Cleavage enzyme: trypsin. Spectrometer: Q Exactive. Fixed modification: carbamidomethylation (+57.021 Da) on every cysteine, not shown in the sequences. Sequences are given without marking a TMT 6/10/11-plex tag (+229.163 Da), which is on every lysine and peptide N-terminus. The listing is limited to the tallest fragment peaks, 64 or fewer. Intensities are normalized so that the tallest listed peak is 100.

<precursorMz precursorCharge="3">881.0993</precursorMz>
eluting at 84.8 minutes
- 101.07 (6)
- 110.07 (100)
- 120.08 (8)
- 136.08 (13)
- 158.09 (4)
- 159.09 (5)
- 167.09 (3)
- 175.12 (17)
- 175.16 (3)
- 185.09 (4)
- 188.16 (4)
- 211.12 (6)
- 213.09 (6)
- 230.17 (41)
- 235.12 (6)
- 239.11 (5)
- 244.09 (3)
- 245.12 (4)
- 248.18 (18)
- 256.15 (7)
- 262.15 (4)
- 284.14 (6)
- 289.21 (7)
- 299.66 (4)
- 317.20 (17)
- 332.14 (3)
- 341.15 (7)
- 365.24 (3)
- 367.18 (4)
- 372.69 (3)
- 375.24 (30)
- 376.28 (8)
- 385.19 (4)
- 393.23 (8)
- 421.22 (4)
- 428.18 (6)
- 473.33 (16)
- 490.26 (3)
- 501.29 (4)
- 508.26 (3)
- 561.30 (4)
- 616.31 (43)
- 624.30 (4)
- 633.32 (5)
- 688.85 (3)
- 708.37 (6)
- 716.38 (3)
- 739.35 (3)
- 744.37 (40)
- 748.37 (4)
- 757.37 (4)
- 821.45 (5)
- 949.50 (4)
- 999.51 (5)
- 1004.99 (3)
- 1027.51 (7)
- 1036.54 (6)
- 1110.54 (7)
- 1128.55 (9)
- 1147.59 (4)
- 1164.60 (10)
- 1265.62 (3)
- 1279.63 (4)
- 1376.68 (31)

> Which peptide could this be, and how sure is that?
SPSDQPWTHPDQSQLFADLSR, probability 0.99

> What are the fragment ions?
101.07 is Q immonium | 110.07 is H immonium | 120.08 is F immonium | 158.09 is y(1)-NH3 | 159.09 is W immonium | 175.12 is y(1) | 185.09 is internal-PS | 211.12 is internal-TH-CO | 213.09 is internal-PD | 230.17 is cleaved tag | 235.12 is internal-HP | 239.11 is internal-TH | 244.09 is internal-DQ | 245.12 is y(2)-NH3 | 256.15 is internal-PW-CO | 262.15 is y(2) | 284.14 is internal-PW | 289.21 is a(1) | 317.20 is b(1) | 341.15 is internal-DQP | 367.18 is internal-PWT-H2O | 375.24 is y(3) | 385.19 is internal-PWT | 428.18 is internal-PSDQ | 490.26 is y(4) | 501.29 is b(3) | 561.30 is y(5) | 616.31 is b(4) | 624.30 is b(9)-H2O++ | 688.85 is y(12)++ | 708.37 is y(6) | 716.38 is a(5) | 739.35 is b(11)++ | 744.37 is b(5) | 748.37 is y(13)-H2O++ | 757.37 is y(13)++ | 821.45 is y(7) | 999.51 is a(7) | 1004.99 is y(17)-NH3++ | 1027.51 is b(7) | 1036.54 is y(9) | 1110.54 is b(8)-H2O | 1128.55 is b(8) | 1164.60 is y(10) | 1265.62 is b(9) | 1279.63 is y(11) | 1376.68 is y(12)